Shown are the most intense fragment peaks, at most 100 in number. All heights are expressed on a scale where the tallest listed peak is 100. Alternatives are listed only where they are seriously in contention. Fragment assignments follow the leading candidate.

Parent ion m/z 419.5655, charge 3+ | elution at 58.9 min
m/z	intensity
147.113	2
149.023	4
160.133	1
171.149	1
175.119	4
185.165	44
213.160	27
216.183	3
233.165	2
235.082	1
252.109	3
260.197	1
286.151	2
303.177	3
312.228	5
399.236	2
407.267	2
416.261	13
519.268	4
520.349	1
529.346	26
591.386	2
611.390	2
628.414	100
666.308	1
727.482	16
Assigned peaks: y1 at 147.113; b2-NH3 at 235.082; b2 at 252.109; y2 at 260.197; y3 at 407.267; b5 at 519.268; y4 at 520.349; y5 at 591.386; b6 at 666.308
Suggested sequence: NHPLGM[+15.9949]AIFLK, 90%
Precursor error: -0.0 ppm
Bond coverage: 7 of 10
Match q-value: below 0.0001
Protein: Fatty acid synthase (FASN, Q71SP7)
Location: 1779-1789
Protein's organism: Bos taurus
Observed mass: 1255.675 Da
Order not shown by the fragments: N1-H2, P3-G5

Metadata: The sample was taken from Bos taurus. Sample conditions: material: testes parenchyma. Cleaved with trypsin. Recorded with HCD fragmentation (instrument: Q Exactive).